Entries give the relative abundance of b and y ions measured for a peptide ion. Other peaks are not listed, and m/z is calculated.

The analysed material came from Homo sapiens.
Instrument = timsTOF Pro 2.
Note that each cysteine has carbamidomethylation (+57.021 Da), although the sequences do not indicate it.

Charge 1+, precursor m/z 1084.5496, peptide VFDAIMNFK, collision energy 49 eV
294.181|619 y2+
362.171|403 b3+
408.224|722 y3+
433.208|909 b4+
539.265|614 y4+
546.292|330 b5+
652.349|688 y5+
677.333|466 b6+
723.386|1000 y6+
791.376|739 b7+
838.413|244 y7+
938.444|352 b8+
985.481|500 y8+

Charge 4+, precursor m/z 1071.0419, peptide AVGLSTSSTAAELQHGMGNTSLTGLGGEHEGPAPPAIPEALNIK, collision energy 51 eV
374.240|569 y3+
428.250|861 b5+
487.324|662 y4+
533.319|569 y10++
558.361|754 y5+
581.845|600 y11++
784.456|1000 y7+
891.973|454 y17++
897.540|700 y8+
948.994|923 y19++
1141.113|669 y23++
1184.629|461 y24++
1314.632|984 b28++

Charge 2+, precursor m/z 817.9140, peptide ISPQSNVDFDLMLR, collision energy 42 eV
288.203|830 y2+
426.235|679 b4+
513.267|538 b5+
532.328|1000 y4+
647.354|849 y5+
726.378|792 b7+
794.423|547 y6+
909.450|943 y7+
1008.518|651 y8+
1122.561|500 y9+
1209.593|764 y10+
1434.705|745 y12+

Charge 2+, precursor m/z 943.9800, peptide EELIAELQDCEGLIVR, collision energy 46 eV
259.092|262 b2+
372.177|1000 b3+
387.271|189 y3+
485.261|365 b4+
556.298|399 b5+
557.377|292 y5+
685.340|369 b6+
686.420|515 y6+
798.424|425 b7+
846.450|288 y7+
961.477|391 y8+
1089.536|94 y9+
1202.620|523 y10+
1331.662|335 y11+
1402.699|266 y12+

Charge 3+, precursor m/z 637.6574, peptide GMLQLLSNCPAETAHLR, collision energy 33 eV
302.153|485 b3+
425.262|417 y3+
430.212|530 b4+
447.743|826 y8++
496.299|299 y4+
527.759|439 y9++
584.780|364 y10++
597.347|265 y5+
628.296|420 y11++
684.838|549 y12++
726.389|295 y6+
741.380|477 y13++
743.412|629 b7+
797.426|875 y7+
894.479|1000 y8+
1054.510|523 y9+
1168.553|186 y10+
1255.585|140 y11+
1481.753|246 y13+

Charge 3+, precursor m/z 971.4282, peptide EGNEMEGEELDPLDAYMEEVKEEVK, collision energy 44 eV
246.181|369 y2+
301.114|234 b3+
430.157|320 b4+
495.261|1000 y8++
504.266|254 y4+
561.197|422 b5+
632.361|299 y5+
677.832|623 y11++
690.240|312 b6+
731.430|356 y6+
747.261|225 b7+
840.413|119 y14++
860.472|168 y7+
897.927|840 y15++
954.469|459 y16++
989.515|242 y8+
1005.347|209 b9+
1112.022|279 y19++
1120.555|479 y9+
1176.544|484 y20++
1233.458|541 b11+
1242.064|824 y21++
1306.585|356 y22++
1363.607|537 y23++

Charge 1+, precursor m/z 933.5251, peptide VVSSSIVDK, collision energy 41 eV
474.292|443 y4+
573.324|550 b6+
672.393|634 b7+
735.388|1000 y7+
787.420|725 b8+

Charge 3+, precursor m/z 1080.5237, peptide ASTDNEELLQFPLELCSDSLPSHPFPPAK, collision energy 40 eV
412.255|691 y4+
489.194|412 b5+
618.237|993 b6+
747.279|596 b7+
860.363|66 b8+
977.520|302 y9+
996.498|1000 y18++
1070.033|684 y19++
1134.062|647 y20++
1190.604|588 y21++
1248.574|493 b11+

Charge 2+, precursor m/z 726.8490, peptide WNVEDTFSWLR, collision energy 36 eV
301.130|630 b2+
400.198|908 b3+
474.282|457 y3+
561.314|886 y4+
708.383|538 y5+
809.430|1000 y6+
924.457|495 y7+
979.416|326 b8+
1053.500|864 y8+
1152.568|342 y9+
1266.611|935 y10+
1278.579|353 b10+